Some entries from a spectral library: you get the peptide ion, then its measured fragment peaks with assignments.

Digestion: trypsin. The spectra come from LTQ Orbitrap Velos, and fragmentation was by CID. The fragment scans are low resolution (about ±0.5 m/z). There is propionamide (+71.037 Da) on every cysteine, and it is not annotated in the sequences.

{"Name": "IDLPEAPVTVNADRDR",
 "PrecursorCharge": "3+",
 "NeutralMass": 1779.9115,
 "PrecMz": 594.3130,
 "mz_values": [229.0, 296.2, 323.3, 342.1, 418.2, 446.2, 470.2, 480.6, 488.3, 508.6, 518.4, 527.4, 535.2, 536.3, 537.4, 550.5, 571.7, 572.4, 575.6, 576.3, 577.3, 582.4, 584.7, 585.5, 607.3, 656.1, 672.0, 699.5, 700.5, 720.6, 721.5, 741.5, 769.6, 770.5, 777.1, 825.7, 834.4, 835.0, 846.5, 847.5],
 "intensity_values": [0.02, 0.02, 0.02, 0.05, 0.03, 0.02, 0.04, 0.19, 0.03, 0.03, 0.28, 0.02, 0.14, 0.05, 0.02, 0.02, 0.02, 0.02, 0.02, 0.03, 0.02, 0.05, 0.05, 0.05, 0.03, 0.02, 0.16, 0.11, 0.04, 1.00, 0.02, 0.03, 0.04, 0.02, 0.17, 0.02, 0.05, 0.03, 0.06, 0.02],
 "assignment": ["", "", "", "b3", "b8++", "", "", "y13+++", "", "", "b10++ or y14+++", "", "", "", "", "", "y10++", "", "", "", "", "", "", "", "y11++", "", "y12++", "", "", "y13++", "", "", "", "", "y14++", "", "y15++", "", "", ""]}
ID confidence: very strong

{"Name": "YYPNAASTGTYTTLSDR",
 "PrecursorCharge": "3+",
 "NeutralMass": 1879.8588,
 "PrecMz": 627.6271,
 "mz_values": [299.1, 327.1, 377.2, 490.4, 496.1, 507.1, 513.1, 586.4, 591.4, 592.3, 593.1, 601.5, 606.9, 609.5, 610.2, 611.2, 612.4, 615.8, 616.5, 618.5, 619.5, 680.4, 687.5, 692.5, 700.4, 726.8, 727.4, 744.2, 753.1, 760.2, 761.1, 769.1, 770.0, 777.9, 778.6, 796.6, 799.5, 855.5, 856.6, 1069.6],
 "intensity_values": [0.14, 0.14, 0.09, 0.10, 0.05, 0.09, 0.20, 0.10, 0.10, 0.05, 0.03, 0.12, 0.06, 0.14, 0.11, 0.04, 0.06, 0.70, 0.04, 0.14, 0.04, 0.10, 0.14, 0.11, 0.08, 0.07, 0.05, 0.18, 0.10, 0.18, 0.04, 1.00, 0.06, 0.15, 0.13, 0.10, 0.04, 0.04, 0.07, 0.04],
 "assignment": ["a2", "b2", "y3", "y4", "", "y9++", "", "b11-H2O++", "y5", "", "", "y11++", "", "", "", "", "", "", "", "", "", "b6", "b13-H2O++", "y6", "", "", "", "b14-H2O++", "b14++", "", "", "y15-H2O++", "", "y15++", "", "b15++", "", "y7", "", ""]}
ID confidence: very strong

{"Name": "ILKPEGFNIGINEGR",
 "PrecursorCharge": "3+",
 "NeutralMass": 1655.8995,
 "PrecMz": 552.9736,
 "mz_values": [323.2, 355.3, 379.6, 441.6, 446.9, 450.3, 475.3, 476.2, 492.9, 498.3, 506.9, 519.3, 526.6, 532.3, 534.4, 535.4, 541.6, 543.5, 577.9, 583.3, 588.3, 592.1, 645.4, 646.4, 652.0, 658.4, 716.1, 726.7, 727.5, 729.6, 758.5, 763.5, 764.5, 772.5, 785.3, 786.4, 884.4, 892.5, 899.5, 900.6],
 "intensity_values": [0.06, 0.06, 0.08, 0.05, 0.06, 0.19, 0.36, 0.05, 0.32, 0.10, 0.47, 0.45, 0.06, 0.05, 0.06, 0.18, 0.14, 0.11, 0.06, 0.05, 0.18, 0.06, 1.00, 0.21, 0.19, 0.07, 0.42, 0.16, 0.14, 0.08, 0.07, 0.15, 0.05, 0.05, 0.08, 0.05, 0.13, 0.08, 0.17, 0.06],
 "assignment": ["y6++", "b3", "y7++", "", "", "b8++", "y4", "y4 isotope", "", "", "b9++", "", "", "", "", "b10++", "", "", "", "", "y5", "b11++", "y6", "y6 isotope", "y12++", "", "y13++", "", "", "", "y7", "y14-H2O++", "", "y14++", "", "", "", "", "b8", "b8 isotope"]}
ID confidence: very strong

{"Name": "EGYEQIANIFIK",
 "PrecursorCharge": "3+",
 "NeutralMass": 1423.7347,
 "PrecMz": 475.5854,
 "mz_values": [260.3, 304.1, 317.7, 337.8, 344.8, 346.8, 351.7, 353.4, 360.7, 387.3, 396.3, 407.2, 409.9, 444.3, 447.2, 457.4, 458.4, 461.2, 464.0, 464.9, 466.0, 500.7, 520.4, 574.5, 583.4, 589.3, 607.3, 608.2, 631.1, 634.4, 635.4, 640.0, 688.3, 702.4, 703.3, 705.5, 706.5, 720.4, 721.4, 818.6],
 "intensity_values": [0.06, 0.06, 0.10, 0.25, 0.05, 0.12, 0.07, 0.28, 0.19, 0.59, 0.43, 0.21, 0.24, 0.06, 0.06, 0.14, 0.12, 0.09, 0.60, 0.17, 0.06, 0.07, 0.17, 0.07, 0.10, 0.15, 0.46, 0.07, 0.08, 1.00, 0.24, 0.15, 0.07, 0.22, 0.08, 0.62, 0.15, 0.27, 0.07, 0.06],
 "assignment": ["y2", "", "y5++", "", "", "", "b6-H2O++", "y6++", "b6++", "b7-H2O++", "b7++", "y3", "y7++", "b8-H2O++", "", "", "", "b4-H2O", "", "", "", "b9-H2O++", "y4", "b10-H2O++", "b10++", "b5-H2O", "b5", "b5 isotope", "b11-H2O++", "y5", "y5 isotope", "", "", "b6-H2O", "b6-H2O isotope", "y6", "y6 isotope", "b6", "b6 isotope", "y7"]}
ID confidence: very strong